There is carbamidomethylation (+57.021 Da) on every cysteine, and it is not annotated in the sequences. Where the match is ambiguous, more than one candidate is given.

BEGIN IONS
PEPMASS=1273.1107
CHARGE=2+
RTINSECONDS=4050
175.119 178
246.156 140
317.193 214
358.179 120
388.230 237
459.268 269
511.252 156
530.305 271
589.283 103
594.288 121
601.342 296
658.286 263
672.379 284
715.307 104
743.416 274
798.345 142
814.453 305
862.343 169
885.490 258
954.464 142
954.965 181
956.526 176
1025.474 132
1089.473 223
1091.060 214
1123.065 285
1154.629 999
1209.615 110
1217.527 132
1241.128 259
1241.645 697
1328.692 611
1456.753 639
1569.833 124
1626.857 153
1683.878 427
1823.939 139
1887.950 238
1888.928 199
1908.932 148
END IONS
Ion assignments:
175.119,y1
246.156,y2
317.193,y3
388.230,y4
459.268,y5
530.305,y6
601.342,y7
672.379,y8
743.416,y9
814.453,y10
885.490,y11
956.526,y12
1154.629,y14
1328.692,y16
1456.753,y17
1569.833,y18
1626.857,y19
1683.878,y20
1887.950,y22
1123.065,y25++
511.252,b6
658.286,b7
715.307,b8
862.343,b9
1089.473,b12
1217.527,b13
1823.939,y22-CH4SO
1091.060,y25-CH4SO++
594.288,b7-CH4SO
798.345,b9-CH4SO
1025.474,b12-CH4SO
358.179,internal-PIM(+15.99)
Top hit: AGGDPIM(+15.99)GM(+15.99)GGIQSSPTAAAAAAAAAAAR
Estimated probability: 99%
Modifications: oxidation on M7 and oxidation on M9
Theoretical neutral mass: 2544.2061 Da
Error: +0.3 ppm
Bonds covered: 22 of 28
Source protein: RRM domain-containing protein (Esi_0144_0071, D7FKJ7)
Position in protein: 288-316
Organism: Ectocarpus siliculosus
Measured neutral mass: 2544.207 Da
Residues whose order the peaks leave open: A1-D4, P5-I6, P16-T17

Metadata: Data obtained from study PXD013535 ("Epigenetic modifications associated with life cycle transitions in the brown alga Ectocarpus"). The origin of the sample is Ectocarpus siliculosus. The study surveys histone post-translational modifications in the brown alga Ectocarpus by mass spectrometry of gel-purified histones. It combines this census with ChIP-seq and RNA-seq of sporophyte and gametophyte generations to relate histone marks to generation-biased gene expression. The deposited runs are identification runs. Experimental condition: strain: Ec32; material: histones from isolated nuclei; extract: acid-extracted histones, SDS-PAGE gel band, protease digest. The proteins underwent trypsin digestion. Fragment spectra were generated by HCD and measured on Q Exactive HF-X.